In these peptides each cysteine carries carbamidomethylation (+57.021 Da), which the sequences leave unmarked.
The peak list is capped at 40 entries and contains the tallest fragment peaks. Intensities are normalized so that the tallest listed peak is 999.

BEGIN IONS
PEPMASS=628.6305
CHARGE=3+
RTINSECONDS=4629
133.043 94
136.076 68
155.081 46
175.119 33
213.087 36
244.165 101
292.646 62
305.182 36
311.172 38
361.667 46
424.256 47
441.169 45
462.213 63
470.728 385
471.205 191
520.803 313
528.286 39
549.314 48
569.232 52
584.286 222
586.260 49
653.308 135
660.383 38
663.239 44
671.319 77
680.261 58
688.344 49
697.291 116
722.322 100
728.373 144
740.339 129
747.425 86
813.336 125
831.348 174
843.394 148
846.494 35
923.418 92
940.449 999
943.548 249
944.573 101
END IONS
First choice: CPGGVLSCIPDNNQQPK (0.98)
Mods: only the fixed ones | Molecular formula: C77H126N24O27S2 | Theoretical neutral mass: 1882.8666 Da | Protein's organism: Homo sapiens | Measured neutral mass: 1882.870 Da | Residues the ladder does not order: C1-V5, N12-Q15, P16-K17
Annotation:
ion	m/z
y2 +PK	244.165
y6	728.373
y7 +D	843.394
y8 +P	940.449
y8^2	470.728
b5	471.205
b6 +L	584.286
b7 +S	671.319
b8 +C	831.348
y8-NH3	923.418
y8-NH3^2	462.213
b7-H2O	653.308
b8-H2O	813.336
a1	133.043
internal PG	155.081
internal PD	213.087
internal PGGV	311.172
internal PGGVL	424.256
internal PDNNQ	569.232
internal PDNNQQ	697.291

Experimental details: Origin (species): Homo sapiens. Sample conditions: strain: HEK293T; material: cells. Protease: trypsin. How were the ions fragmented? By HCD.